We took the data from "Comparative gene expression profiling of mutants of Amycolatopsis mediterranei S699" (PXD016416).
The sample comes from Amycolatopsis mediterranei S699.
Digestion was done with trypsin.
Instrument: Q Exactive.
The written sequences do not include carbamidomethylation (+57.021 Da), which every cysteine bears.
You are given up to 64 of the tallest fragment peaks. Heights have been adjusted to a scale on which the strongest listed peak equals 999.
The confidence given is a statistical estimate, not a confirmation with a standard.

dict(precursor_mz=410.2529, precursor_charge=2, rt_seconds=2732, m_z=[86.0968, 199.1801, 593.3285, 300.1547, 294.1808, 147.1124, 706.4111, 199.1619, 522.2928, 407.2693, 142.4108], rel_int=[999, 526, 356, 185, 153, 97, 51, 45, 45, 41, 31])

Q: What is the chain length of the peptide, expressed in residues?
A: Residues: 7.

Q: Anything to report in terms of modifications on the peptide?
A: No, there is none to report.

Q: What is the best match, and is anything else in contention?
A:
- LIADLFK	0.99

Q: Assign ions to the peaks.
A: 86.0968 is immonium L/I, 147.1124 is y1, 199.1801 is a2, 294.1808 is y2, 300.1547 is internal-IAD, 407.2693 is y3, 522.2928 is y4, 593.3285 is y5, 706.4111 is y6

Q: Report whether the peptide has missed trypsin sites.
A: None.

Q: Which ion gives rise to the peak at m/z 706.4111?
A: For m/z 706.4111, the assignment is y6: the last 6 residues (IADLFK), charge 1+.

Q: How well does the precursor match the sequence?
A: Expected m/z 410.2524; deviation +1.3 ppm.